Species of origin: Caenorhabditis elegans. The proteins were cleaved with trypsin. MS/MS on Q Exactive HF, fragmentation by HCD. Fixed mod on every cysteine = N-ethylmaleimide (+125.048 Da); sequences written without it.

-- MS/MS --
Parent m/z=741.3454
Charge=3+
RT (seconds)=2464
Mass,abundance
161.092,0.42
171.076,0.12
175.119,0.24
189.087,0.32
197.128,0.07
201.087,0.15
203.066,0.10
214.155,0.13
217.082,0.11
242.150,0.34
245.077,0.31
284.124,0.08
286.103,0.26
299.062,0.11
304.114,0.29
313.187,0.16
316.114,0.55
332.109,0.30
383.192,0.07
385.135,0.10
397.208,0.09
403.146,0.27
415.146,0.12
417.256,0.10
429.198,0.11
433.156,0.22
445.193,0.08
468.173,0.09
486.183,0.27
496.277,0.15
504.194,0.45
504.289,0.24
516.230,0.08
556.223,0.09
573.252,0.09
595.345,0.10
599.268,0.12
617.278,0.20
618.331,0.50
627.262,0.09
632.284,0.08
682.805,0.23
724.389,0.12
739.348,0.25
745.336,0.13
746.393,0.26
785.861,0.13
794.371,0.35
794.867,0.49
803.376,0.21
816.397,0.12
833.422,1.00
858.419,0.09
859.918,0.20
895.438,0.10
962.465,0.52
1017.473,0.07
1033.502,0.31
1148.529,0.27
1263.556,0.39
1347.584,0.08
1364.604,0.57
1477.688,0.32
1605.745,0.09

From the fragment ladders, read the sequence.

Neutral precursor mass: 2221.014 Da, from m/z 741.3454 at charge 3+.

y-ion ladder, read starting at the C-terminus, from H2O plus a proton (19.018):
y1 175.119: +156.101 = R
y 417.256: +242.137 = a gap that could be E + L/I, or K + N
y 504.289: +87.033 = S
y 618.331: +114.042 = N
y 746.393: +128.062 = Q
y 833.422: +87.029 = S
y 962.465: +129.043 = E
y 1033.502: +71.037 = A
y 1148.529: +115.027 = D
y 1263.556: +115.027 = D
y 1364.604: +101.048 = T
y 1477.688: +113.084 = L/I
y 1605.745: +128.057 = Q
Beyond the last y ion, up to the whole peptide (MH+): 616.28 = an unread stretch

b series, N-terminal end first, starting from the mass of a proton (1.007):
b2 189.087: +188.080 = a gap that could be G + M, or S + T
b3 304.114: +115.027 = D
b4 433.156: +129.042 = E
b5 504.194: +71.038 = A
b6 617.278: +113.084 = L/I
b7 745.336: +128.058 = Q
b8 858.419: +113.083 = L/I

Partial sequence: [188.080 Da]DEALQLTDDAESQNS[242.137 Da]R. Mass does not tell L from I, so L stands for either.

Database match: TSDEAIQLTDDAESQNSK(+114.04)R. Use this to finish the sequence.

The gap of 188.080 is TS, calculated 188.080.
The gap of 242.137 is K(+114.04), calculated 242.138.
The peptide's calculated mass is 2221.009 Da.

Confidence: 0.99
What each peak is: [(161.092, "a2"), (171.076, "b2-H2O"), (175.119, "y1"), (189.087, "b2"), (201.087, "int EA"), (203.066, "int SD"), (214.155, "int IQ-CO"), (217.082, "int TD"), (242.150, "int IQ"), (245.077, "int DE"), (286.103, "b3-H2O"), (304.114, "b3"), (313.187, "int AIQ"), (316.114, "int DEA"), (332.109, "int SDE"), (403.146, "int SDEA"), (415.146, "b4-H2O"), (417.256, "y2"), (429.198, "int DEAI"), (433.156, "b4"), (445.193, "int LTDD"), (486.183, "b5-H2O"), (504.194, "b5"), (504.289, "y3"), (599.268, "b6-H2O"), (617.278, "b6"), (618.331, "y4"), (632.284, "y10++"), (682.805, "y11++"), (739.348, "y12++"), (745.336, "b7"), (746.393, "y5"), (794.371, "y13-H2O++"), (794.867, "y13-NH3++"), (803.376, "y13++"), (816.397, "y6-NH3"), (833.422, "y6"), (858.419, "b8"), (859.918, "y14++"), (895.438, "y15++"), (962.465, "y7"), (1017.473, "y17++"), (1033.502, "y8"), (1148.529, "y9"), (1263.556, "y10"), (1347.584, "y11-NH3"), (1364.604, "y11"), (1477.688, "y12"), (1605.745, "y13")]